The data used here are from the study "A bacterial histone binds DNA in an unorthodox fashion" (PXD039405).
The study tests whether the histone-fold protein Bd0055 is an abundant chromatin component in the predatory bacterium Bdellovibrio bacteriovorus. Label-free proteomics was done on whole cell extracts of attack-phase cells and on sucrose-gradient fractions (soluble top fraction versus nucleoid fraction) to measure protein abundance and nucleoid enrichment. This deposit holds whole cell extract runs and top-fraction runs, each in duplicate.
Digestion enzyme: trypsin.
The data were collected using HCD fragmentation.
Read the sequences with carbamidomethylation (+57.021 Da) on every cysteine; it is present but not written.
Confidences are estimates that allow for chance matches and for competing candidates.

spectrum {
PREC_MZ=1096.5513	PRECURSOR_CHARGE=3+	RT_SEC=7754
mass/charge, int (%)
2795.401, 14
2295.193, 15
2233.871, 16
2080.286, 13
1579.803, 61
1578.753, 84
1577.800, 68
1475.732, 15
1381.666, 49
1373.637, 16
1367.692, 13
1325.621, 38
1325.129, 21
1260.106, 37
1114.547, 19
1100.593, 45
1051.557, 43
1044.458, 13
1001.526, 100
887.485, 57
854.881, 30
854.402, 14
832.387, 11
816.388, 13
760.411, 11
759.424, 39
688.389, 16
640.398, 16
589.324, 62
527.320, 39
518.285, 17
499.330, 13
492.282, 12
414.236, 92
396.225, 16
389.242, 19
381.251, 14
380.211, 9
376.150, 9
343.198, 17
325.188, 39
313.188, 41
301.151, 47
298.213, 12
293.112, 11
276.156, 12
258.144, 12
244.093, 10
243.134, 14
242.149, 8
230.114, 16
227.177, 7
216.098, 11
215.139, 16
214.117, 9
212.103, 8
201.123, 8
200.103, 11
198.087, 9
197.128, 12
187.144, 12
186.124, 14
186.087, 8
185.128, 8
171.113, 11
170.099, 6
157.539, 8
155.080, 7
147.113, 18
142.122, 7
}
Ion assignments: 147.113 y1 +K, 276.156 y2 +E, 389.242 y3 +I, 518.285 y4 +E, 589.324 y5 +A, 688.389 y6 +V, 759.424 y7 +A, 380.211 y7++, 887.485 y9 +GA, 1001.526 y10 +N, 1100.593 y11 +V, 1475.732 y14 +DM(ox)L, 1260.106 y23++, 215.139 b2 +LT, 343.198 b3 +Q, 414.236 b4 +A, 527.320 b5 +L, 640.398 b6 +L, 258.144 y2-H2O, 197.128 b2-H2O, 325.188 b3-H2O, 396.225 b4-H2O, 187.144 a2, 171.113 int. AV, 185.128 int. AL, 186.124 int. VN-CO, 200.103 int. QA, 212.103 int. TQ-H2O, 214.117 int. VN, 227.177 int. LL, 230.114 int. TQ, 242.149 int. AAV, 243.134 int. LE, 293.112 int. EY, 298.213 int. ALL, 301.151 int. TQA, 313.188 int. QAL
Best hit: LTQALLEYETIDGHEVDM(ox)LVNGAAVAEIEK (confidence 99%)
PTMs: oxidation on M18
Molecular formula: C143H231N35O51S
Calculated monoisotopic mass: 3286.6279 Da
Mass error: +1.3 ppm
Matched intensity: 58%
Bonds covered: 17 of 29
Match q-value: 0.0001
Taxon: Bdellovibrio bacteriovorus
Observed mass: 3286.632 Da
Order not fixed by the main ion series: L1-T2, Y8-V16, D17-L19, G22-A23